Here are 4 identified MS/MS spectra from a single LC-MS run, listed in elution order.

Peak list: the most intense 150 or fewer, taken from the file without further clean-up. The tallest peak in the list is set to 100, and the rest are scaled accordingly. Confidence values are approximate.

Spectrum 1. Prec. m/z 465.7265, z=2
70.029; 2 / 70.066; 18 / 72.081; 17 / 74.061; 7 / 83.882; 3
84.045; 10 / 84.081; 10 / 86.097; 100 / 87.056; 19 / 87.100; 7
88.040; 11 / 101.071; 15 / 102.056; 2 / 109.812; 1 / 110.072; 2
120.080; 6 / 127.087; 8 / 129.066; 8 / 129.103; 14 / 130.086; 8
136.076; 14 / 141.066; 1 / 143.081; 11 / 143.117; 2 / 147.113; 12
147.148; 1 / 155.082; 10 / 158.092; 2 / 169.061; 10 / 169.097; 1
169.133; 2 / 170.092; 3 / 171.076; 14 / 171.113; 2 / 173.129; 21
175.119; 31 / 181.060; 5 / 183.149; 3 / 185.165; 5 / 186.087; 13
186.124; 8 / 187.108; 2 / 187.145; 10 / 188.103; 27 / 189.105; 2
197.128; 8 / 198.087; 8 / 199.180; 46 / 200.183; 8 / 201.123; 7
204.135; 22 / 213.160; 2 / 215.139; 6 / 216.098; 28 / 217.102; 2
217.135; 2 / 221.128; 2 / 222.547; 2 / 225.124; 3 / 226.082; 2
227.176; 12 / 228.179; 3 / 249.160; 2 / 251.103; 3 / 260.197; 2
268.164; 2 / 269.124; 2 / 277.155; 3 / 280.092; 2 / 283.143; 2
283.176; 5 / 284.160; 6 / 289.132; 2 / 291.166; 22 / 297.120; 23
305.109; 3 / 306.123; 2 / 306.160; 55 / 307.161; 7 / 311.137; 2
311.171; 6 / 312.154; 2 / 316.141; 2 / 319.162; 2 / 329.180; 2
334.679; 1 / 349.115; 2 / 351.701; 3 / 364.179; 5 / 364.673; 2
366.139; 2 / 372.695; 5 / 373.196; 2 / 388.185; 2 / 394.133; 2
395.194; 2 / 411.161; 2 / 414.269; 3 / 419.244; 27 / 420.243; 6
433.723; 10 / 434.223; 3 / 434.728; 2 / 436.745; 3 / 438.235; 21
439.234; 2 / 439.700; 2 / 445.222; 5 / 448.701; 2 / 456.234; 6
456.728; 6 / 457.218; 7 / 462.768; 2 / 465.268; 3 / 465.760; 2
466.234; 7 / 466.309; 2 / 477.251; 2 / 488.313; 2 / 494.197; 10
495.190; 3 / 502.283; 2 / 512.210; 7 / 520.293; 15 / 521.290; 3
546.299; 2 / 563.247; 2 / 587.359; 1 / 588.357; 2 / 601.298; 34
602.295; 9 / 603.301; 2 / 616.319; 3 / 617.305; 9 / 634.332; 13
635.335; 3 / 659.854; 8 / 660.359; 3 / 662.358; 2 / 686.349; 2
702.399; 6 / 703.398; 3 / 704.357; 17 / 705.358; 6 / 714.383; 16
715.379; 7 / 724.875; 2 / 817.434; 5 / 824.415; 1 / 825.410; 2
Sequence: [Gln->pyro-Glu]-QGQNTIMR
Confidence in the match: confident
Competing matches: n/a
Elemental formula: C37H63N13O13S; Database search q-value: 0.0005
What each peak is:
m/z 74.061: imm(T)
m/z 84.045: a1
m/z 86.097: imm(L/I)
m/z 87.056: imm(N)
m/z 87.100: imm(L/I) isotope
m/z 101.071: imm(Q)
m/z 141.066: a2
m/z 158.092: y1-NH3
m/z 169.061: b2
m/z 175.119: y1
m/z 269.124: a3
m/z 280.092: b3-NH3
m/z 289.132: y2-NH3
m/z 297.120: b3
m/z 306.160: y2
m/z 307.161: y2 isotope
m/z 311.171: NTI-H2O internal
m/z 329.180: NTI internal
m/z 372.695: y6-H2O 2+
m/z 373.196: y6-H2O 2+ isotope
m/z 394.133: b4-NH3
m/z 411.161: b4
m/z 419.244: y3
m/z 420.243: y3 isotope
m/z 457.218: precursor-NH3 2+
m/z 494.197: b5-H2O
m/z 502.283: y4-H2O
m/z 512.210: b5
m/z 520.293: y4
m/z 616.319: y5-H2O
m/z 617.305: y5-NH3
m/z 634.332: y5
m/z 635.335: y5 isotope

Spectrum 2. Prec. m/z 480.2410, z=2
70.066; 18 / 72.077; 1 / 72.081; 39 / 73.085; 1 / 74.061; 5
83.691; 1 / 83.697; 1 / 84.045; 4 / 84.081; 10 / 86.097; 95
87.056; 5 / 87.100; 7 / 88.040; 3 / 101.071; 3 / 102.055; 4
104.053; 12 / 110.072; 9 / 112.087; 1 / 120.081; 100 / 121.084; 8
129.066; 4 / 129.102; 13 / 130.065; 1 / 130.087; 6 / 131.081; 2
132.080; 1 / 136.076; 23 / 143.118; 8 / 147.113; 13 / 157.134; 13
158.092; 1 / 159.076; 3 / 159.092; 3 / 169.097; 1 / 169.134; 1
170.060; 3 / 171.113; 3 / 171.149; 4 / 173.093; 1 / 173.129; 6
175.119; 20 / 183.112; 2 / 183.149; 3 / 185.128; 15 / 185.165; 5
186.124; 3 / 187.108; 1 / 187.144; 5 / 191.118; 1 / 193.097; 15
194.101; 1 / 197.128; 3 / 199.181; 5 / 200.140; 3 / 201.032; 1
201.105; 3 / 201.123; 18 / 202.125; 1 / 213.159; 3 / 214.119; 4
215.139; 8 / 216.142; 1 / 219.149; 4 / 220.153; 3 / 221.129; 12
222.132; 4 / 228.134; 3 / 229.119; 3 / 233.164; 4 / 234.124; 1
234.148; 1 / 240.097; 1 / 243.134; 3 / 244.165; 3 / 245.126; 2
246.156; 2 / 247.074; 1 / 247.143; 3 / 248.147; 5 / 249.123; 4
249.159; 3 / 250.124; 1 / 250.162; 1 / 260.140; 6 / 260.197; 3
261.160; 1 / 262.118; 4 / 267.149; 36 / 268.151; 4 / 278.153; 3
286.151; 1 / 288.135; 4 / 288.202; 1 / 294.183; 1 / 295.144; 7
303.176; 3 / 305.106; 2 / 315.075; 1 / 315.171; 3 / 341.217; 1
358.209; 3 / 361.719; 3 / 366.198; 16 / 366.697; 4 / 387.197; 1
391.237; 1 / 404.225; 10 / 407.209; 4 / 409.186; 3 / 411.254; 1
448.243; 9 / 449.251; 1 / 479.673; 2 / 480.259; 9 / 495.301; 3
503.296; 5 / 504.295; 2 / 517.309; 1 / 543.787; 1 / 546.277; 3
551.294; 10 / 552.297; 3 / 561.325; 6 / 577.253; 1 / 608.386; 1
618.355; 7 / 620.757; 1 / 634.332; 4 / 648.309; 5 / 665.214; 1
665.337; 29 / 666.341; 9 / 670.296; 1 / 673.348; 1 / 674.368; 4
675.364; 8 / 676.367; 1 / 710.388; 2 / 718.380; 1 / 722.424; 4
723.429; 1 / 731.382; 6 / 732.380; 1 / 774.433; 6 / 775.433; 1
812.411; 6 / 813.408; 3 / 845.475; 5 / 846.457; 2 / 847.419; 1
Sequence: FFNFTQR
Confidence in the match: confident
Competing matches: n/a
Elemental formula: C46H62N12O11; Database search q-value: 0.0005
What each peak is:
m/z 74.061: imm(T)
m/z 84.045: imm(Q-NH3)
m/z 87.056: imm(N)
m/z 101.071: imm(Q)
m/z 112.087: imm(R-NH3)
m/z 120.081: imm(F)
m/z 121.084: imm(F) isotope
m/z 158.092: y1-NH3
m/z 175.119: y1
m/z 267.149: a2
m/z 268.151: a2 isotope
m/z 286.151: y2-NH3
m/z 295.144: b2
m/z 303.176: y2
m/z 387.197: y3-NH3
m/z 404.225: y3
m/z 409.186: b3
m/z 551.294: y4
m/z 552.297: y4 isotope
m/z 648.309: y5-NH3
m/z 665.337: y5
m/z 666.341: y5 isotope
m/z 812.411: y6
m/z 813.408: y6 isotope

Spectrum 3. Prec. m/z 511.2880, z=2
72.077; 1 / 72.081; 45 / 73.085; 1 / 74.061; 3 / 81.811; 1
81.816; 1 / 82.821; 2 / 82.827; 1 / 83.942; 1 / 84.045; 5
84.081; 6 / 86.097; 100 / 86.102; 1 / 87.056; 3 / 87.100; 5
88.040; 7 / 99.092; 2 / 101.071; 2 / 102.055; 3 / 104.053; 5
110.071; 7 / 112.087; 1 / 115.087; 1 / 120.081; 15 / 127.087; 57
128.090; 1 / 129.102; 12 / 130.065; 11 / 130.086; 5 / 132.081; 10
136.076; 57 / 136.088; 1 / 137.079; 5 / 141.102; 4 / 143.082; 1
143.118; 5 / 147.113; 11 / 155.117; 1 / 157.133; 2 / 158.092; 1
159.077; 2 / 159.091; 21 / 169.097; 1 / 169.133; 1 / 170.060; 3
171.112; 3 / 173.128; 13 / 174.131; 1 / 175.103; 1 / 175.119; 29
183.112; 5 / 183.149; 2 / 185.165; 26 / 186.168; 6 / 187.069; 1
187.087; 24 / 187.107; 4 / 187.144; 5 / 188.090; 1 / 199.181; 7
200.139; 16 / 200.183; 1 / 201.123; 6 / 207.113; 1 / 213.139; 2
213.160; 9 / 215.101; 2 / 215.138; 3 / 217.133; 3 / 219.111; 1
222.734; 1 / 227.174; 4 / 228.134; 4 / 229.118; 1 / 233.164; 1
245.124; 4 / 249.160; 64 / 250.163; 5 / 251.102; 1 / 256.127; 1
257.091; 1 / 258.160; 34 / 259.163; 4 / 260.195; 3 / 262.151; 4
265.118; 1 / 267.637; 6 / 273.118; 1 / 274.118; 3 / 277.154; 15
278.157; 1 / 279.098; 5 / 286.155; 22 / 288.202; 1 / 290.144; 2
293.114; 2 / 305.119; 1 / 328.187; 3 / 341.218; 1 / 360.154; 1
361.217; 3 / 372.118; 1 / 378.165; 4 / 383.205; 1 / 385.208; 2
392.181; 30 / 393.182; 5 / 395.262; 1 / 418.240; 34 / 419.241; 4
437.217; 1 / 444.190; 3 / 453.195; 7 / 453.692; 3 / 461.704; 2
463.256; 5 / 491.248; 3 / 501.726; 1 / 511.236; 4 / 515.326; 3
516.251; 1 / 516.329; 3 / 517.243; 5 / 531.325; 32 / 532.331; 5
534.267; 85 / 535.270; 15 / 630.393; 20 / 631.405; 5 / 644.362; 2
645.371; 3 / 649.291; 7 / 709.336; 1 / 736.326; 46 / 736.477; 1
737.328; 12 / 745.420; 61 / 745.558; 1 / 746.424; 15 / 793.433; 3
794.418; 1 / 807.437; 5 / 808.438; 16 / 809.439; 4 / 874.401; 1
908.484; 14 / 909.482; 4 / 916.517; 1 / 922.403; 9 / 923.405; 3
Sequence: LYDVLGVSR
Confidence in the match: confident
Competing matches: n/a
Elemental formula: C46H76N12O14; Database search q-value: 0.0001
What each peak is:
m/z 72.081: imm(V)
m/z 73.085: imm(V) isotope
m/z 86.097: imm(L/I)
m/z 87.100: imm(L/I) isotope
m/z 88.040: imm(D)
m/z 112.087: imm(R-NH3)
m/z 136.076: imm(Y)
m/z 137.079: imm(Y) isotope
m/z 143.118: LG-CO internal
m/z 158.092: y1-NH3
m/z 169.097: VS-H2O internal
m/z 171.112: LG internal
m/z 175.119: y1
m/z 185.165: VL-CO internal
m/z 186.168: VL-CO internal isotope
m/z 187.107: VS internal
m/z 213.160: VL internal
m/z 215.101: DV internal
m/z 245.124: y2-NH3
m/z 249.160: a2
m/z 250.163: a2 isotope
m/z 251.102: YD-CO internal
m/z 262.151: y2
m/z 277.154: b2
m/z 278.157: b2 isotope
m/z 279.098: YD internal
m/z 328.187: DVL internal
m/z 361.217: y3
m/z 378.165: YDV internal
m/z 385.208: DVLG internal
m/z 392.181: b3
m/z 393.182: b3 isotope
m/z 418.240: y4
m/z 419.241: y4 isotope
m/z 463.256: a4
m/z 491.248: b4
m/z 531.325: y5
m/z 532.331: y5 isotope
m/z 630.393: y6
m/z 745.420: y7
m/z 746.424: y7 isotope
m/z 908.484: y8
m/z 909.482: y8 isotope

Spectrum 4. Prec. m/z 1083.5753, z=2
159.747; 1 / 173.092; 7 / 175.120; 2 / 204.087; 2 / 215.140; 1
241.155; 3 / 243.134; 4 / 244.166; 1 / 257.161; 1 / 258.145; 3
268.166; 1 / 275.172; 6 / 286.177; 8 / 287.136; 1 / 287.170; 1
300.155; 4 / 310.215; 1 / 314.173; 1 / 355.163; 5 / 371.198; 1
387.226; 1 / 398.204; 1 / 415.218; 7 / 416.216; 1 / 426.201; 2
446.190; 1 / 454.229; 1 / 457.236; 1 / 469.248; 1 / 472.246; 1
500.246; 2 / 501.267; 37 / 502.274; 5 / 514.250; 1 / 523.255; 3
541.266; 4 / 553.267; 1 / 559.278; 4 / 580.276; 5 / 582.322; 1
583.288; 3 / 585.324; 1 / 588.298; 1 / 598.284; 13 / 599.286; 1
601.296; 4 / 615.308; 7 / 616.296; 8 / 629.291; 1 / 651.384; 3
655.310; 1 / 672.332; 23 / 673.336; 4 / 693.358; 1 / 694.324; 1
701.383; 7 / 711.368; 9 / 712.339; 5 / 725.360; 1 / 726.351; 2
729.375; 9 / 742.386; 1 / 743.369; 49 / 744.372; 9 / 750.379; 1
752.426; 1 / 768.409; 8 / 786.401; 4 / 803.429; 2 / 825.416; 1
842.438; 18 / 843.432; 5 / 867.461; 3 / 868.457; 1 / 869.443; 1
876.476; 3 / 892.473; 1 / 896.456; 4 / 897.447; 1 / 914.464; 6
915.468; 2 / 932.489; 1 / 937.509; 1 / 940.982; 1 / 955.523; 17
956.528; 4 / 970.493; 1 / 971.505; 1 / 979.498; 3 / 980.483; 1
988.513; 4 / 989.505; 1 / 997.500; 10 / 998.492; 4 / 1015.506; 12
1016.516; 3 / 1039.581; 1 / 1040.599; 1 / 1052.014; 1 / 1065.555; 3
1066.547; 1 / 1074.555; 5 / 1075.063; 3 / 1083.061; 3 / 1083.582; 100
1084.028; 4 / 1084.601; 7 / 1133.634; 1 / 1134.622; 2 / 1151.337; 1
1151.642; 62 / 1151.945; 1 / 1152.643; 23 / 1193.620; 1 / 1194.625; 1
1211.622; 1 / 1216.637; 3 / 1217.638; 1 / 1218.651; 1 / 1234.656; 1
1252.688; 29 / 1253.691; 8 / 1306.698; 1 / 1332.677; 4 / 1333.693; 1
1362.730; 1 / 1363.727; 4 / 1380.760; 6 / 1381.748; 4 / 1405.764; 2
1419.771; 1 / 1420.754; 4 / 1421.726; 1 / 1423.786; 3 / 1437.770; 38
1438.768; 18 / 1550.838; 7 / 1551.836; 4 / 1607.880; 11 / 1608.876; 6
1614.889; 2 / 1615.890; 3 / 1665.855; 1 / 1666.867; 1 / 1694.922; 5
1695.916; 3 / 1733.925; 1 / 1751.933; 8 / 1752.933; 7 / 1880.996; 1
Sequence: TALEGSGLGQTPVLVAGNPEQK
Confidence in the match: confident
Competing matches: n/a
Elemental formula: C93H156N26O33; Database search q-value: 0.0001
What each peak is:
m/z 173.092: b2
m/z 215.140: LE-CO internal
m/z 243.134: LE internal
m/z 257.161: y2-H2O
m/z 258.145: y2-NH3
m/z 268.166: b3-H2O
m/z 275.172: y2
m/z 286.177: b3
m/z 287.136: GQT internal
m/z 300.155: LEG internal
m/z 310.215: PVL internal
m/z 314.173: ALE internal
m/z 355.163: PEQ internal
m/z 387.226: a4
m/z 415.218: b4
m/z 454.229: b5-H2O
m/z 472.246: b5
m/z 501.267: y4
m/z 502.274: y4 isotope
m/z 541.266: b6-H2O
m/z 559.278: b6
m/z 588.298: a7
m/z 598.284: b7-H2O
m/z 599.286: b7-H2O isotope
m/z 615.308: y5
m/z 616.296: b7
m/z 655.310: y6-NH3
m/z 672.332: y6
m/z 673.336: y6 isotope
m/z 701.383: a8
m/z 711.368: b8-H2O
m/z 725.360: y7-H2O
m/z 726.351: y7-NH3
m/z 729.375: b8
m/z 743.369: y7
m/z 744.372: y7 isotope
m/z 786.401: b9
m/z 825.416: y8-NH3
m/z 842.438: y8
m/z 867.461: y18-H2O 2+
m/z 876.476: y18 2+
m/z 896.456: b10-H2O
m/z 897.447: b10-NH3
m/z 914.464: b10
m/z 915.468: b10 isotope
m/z 932.489: y19-NH3 2+
m/z 937.509: y9-H2O
m/z 940.982: y19 2+
m/z 955.523: y9
m/z 956.528: y9 isotope
m/z 988.513: y20-H2O 2+
m/z 997.500: b11-H2O
m/z 1015.506: b11
m/z 1016.516: b11 isotope
m/z 1074.555: precursor-H2O 2+
m/z 1075.063: precursor-H2O 2+ isotope
m/z 1083.582: precursor 2+
m/z 1133.634: y11-H2O
m/z 1134.622: y11-NH3
m/z 1151.642: y11
m/z 1152.643: y11 isotope
m/z 1193.620: b13-H2O
m/z 1194.625: b13-H2O isotope
m/z 1211.622: b13
m/z 1252.688: y12
m/z 1253.691: y12 isotope
m/z 1306.698: b14-H2O
m/z 1362.730: y13-H2O
m/z 1363.727: y13-NH3
m/z 1380.760: y13
m/z 1405.764: b15-H2O
m/z 1419.771: y14-H2O
m/z 1420.754: y14-NH3
m/z 1423.786: b15
m/z 1437.770: y14
m/z 1438.768: y14 isotope
m/z 1550.838: y15
m/z 1551.836: y15 isotope
m/z 1607.880: y16
m/z 1608.876: y16 isotope
m/z 1694.922: y17
m/z 1695.916: y17 isotope
m/z 1733.925: y18-H2O
m/z 1751.933: y18
m/z 1752.933: y18 isotope
m/z 1880.996: y19

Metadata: The sample was obtained from Psylliodes chrysocephalus. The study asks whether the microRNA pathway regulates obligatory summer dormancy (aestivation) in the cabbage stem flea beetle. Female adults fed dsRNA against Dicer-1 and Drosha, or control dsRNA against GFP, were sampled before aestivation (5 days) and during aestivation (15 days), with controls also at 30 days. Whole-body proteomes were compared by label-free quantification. The sample: material: whole body, adult females (pool of 4). Enzyme: trypsin. The measurements used Q Exactive as the mass spectrometer and HCD for fragmentation.